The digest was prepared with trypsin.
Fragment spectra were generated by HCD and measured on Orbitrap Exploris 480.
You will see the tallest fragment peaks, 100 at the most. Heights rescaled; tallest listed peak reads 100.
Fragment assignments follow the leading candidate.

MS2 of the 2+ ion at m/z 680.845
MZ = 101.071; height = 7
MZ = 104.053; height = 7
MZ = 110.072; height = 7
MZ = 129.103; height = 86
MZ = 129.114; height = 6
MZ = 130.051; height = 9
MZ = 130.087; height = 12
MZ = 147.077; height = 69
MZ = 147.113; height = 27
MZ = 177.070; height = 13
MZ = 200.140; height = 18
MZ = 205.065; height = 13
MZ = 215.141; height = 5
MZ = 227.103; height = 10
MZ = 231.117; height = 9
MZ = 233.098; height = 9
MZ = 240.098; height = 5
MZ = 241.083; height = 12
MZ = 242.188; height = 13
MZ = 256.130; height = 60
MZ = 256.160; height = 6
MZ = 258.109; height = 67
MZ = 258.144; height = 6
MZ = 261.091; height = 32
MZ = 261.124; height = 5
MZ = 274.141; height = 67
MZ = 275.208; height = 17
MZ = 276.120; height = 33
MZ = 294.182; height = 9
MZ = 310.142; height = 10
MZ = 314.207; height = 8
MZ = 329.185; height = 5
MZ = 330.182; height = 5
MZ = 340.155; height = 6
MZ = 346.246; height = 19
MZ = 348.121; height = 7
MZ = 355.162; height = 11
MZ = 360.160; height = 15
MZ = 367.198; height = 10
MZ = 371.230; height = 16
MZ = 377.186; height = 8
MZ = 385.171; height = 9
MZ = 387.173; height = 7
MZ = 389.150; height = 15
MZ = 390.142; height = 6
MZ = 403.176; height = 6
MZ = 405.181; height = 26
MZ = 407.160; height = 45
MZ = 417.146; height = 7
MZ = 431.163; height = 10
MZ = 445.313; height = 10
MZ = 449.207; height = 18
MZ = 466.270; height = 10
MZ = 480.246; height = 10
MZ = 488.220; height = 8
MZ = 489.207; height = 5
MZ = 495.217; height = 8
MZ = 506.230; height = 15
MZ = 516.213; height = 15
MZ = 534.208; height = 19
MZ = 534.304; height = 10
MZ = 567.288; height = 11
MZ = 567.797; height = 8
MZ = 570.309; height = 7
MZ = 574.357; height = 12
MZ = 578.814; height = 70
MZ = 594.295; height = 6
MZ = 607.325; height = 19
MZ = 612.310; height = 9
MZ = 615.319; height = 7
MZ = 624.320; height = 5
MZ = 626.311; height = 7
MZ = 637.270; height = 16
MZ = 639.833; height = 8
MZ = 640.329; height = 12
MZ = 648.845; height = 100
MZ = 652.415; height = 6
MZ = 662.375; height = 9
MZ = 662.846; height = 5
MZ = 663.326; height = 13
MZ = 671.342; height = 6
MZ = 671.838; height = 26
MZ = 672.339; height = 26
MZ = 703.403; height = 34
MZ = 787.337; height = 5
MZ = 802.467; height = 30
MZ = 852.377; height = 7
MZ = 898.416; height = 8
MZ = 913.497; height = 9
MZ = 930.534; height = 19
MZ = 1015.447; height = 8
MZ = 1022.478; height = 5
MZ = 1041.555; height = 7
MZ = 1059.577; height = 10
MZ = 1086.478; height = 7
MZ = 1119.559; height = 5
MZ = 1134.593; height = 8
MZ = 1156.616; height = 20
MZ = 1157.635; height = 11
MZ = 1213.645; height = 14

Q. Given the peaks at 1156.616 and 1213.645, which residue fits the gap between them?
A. Spacing 57.029 -> glycine (G), residue mass 57.021.

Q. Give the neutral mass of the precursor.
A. The m/z less the proton mass (1.00728), all multiplied by 2, is 1359.675 Da.

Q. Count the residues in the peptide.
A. A total of 12 residues.

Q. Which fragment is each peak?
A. 101.071 (immonium Q) | 104.053 (immonium M) | 129.103 (y1-18) | 130.087 (y1-17) | 147.113 (y1) | 177.070 (a2) | 205.065 (b2) | 275.208 (y2) | 346.246 (y3) | 355.162 (internal-PEQ) | 431.163 (b4) | 445.313 (y4) | 570.309 (y10-17^2+) | 574.357 (y5) | 578.814 (y10^2+) | 607.325 (y11^2+) | 648.845 (precursor-64^2+) | 671.838 (precursor-18^2+) | 672.339 (precursor-17^2+) | 703.403 (y6) | 787.337 (b7) | 802.467 (y7) | 852.377 (b8-64) | 913.497 (y8-17) | 930.534 (y8) | 1015.447 (b9) | 1022.478 (b10-64) | 1041.555 (y9-18) | 1059.577 (y9) | 1086.478 (b10) | 1156.616 (y10) | 1213.645 (y11)

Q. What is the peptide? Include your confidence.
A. {"M[+15.9949]GPEQVEEVAKK": "very strong"}

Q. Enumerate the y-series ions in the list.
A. y1, y2, y3, y4, y5, y6, y7, y8, y9, y10 and y11.

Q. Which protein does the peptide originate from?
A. F420-dependent methylenetetrahydromethanopterin dehydrogenase (mtd, Q6M099, Methanococcus maripaludis), residues 43 to 54.

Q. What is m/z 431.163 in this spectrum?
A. You are looking at b4 at m/z 431.163, which corresponds to the first 4 residues (MGPE), charge 1+.

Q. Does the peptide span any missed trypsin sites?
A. The chain stayed uncut after K11, which makes 1.